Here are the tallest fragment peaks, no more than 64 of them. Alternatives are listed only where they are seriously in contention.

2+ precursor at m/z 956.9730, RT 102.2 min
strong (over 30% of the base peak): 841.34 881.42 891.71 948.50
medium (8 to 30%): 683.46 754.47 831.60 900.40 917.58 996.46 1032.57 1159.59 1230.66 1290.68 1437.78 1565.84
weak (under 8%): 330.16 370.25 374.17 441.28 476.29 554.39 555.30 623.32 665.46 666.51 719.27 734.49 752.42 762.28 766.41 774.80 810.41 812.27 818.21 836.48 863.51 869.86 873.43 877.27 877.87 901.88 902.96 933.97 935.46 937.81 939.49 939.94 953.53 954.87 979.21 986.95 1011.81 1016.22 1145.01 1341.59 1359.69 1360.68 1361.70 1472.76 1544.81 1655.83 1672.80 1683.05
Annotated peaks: 476.29 y4 | 623.32 y5 | 752.42 y6 | 881.42 y7 | 996.46 y8 | 1159.59 y9 | 1230.66 y10 | 1359.69 y11 | 1472.76 y12 | 554.39 b5 | 683.46 b6 | 754.47 b7 | 917.58 b8 | 1032.57 b9 | 1290.68 b11 | 1437.78 b12 | 1565.84 b13 | 841.34 b14^2 | 734.49 y6-18 | 863.51 y7-18 | 1341.59 y11-18 | 665.46 b6-18 | 891.71 b15^2 or y15-18^2 | 900.40 y15^2 or b8-17 | 1360.68 y11 iso1
Putative IDs:
#1 LKQALEAYDEEFKDTI - high
Mods: none
Elemental formula: C86H133N19O30
Precursor error: -7.9 ppm
Matched intensity: 75%
Bonds covered: 11 of 15
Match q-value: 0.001
Source protein: ATP synthase subunit alpha (atpA, K0NGQ8)
Residues: 489-504
Species: Desulfobacula toluolica

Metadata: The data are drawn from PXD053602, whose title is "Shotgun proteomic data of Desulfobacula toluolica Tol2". In terms of species, the sample is from Desulfobacula toluolica Tol2. The study compares proteomes of the sulfate-reducing bacterium Desulfobacula toluolica Tol2 grown on different organic substrates, as part of a comparative proteogenomic analysis of six Desulfobacteraceae members. Soluble proteins were analysed by gel-free shotgun proteomics for each substrate condition. Conditions of this sample: strain: Tol2; material: cells. Proteolysis: trypsin. Spectra from Bruker Daltonics amaZon series. MS2 resolution: low (0.5 m/z tolerance).